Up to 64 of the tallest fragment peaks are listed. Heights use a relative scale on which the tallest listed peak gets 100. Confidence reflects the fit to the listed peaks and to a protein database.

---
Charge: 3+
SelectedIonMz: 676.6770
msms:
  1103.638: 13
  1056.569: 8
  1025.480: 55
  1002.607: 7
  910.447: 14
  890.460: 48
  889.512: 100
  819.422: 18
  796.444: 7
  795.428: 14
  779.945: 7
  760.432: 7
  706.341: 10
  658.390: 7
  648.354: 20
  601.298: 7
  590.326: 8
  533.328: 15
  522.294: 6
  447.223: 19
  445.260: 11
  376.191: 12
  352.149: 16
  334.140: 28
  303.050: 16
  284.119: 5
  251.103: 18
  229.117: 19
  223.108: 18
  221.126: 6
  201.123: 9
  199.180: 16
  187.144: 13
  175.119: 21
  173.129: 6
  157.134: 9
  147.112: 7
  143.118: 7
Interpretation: SDLKDFLAIDDFDTATIK
Probability correct: 99%
Chemical formula: C91H142N20O32
Theoretical neutral mass: 2027.0099 Da
Error: -0.4 ppm
Intensity explained: 35%
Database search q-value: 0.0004
Observed mass: 2027.009 Da
Fragment assignments: 147.112 (y(1) +K), 533.328 (y(5)), 648.354 (y(6) +D), 795.428 (y(7) +F), 910.447 (y(8) +D), 1025.480 (y(9) +D), 706.341 (b(6)), 819.422 (b(7) +L), 890.460 (b(8) +A), 447.223 (internal DFLA)

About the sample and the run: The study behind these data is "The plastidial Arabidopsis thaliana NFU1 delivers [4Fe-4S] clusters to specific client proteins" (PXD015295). The material is from Arabidopsis thaliana. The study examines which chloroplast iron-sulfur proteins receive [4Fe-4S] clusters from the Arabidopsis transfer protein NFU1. The sample: material: seedlings; time: 14 days; extract: anti-GFP co-immunoprecipitate. Protein cleavage by trypsin. The instrument was Q Exactive. Where isotope peaks gave a fragment's charge, it was converted to its singly charged m/z.